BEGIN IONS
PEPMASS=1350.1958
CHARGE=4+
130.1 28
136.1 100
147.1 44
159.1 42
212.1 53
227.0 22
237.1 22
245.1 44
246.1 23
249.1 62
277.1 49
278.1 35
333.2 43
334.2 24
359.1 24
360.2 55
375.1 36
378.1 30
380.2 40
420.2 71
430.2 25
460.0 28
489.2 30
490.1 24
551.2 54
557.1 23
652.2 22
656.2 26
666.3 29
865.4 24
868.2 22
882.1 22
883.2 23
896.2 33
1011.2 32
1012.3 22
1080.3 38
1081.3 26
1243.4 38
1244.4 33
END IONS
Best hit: unidentified

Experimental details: The sample under study is from Mus musculus. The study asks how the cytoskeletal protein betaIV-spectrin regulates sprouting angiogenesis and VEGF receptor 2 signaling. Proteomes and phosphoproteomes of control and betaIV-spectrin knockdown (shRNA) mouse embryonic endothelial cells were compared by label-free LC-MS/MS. Experimental condition: material: endothelial cells; extract: phosphopeptide enrichment, TiO2. Instrument of acquisition: Orbitrap Fusion Lumos. Fragment tolerance: 0.5 m/z.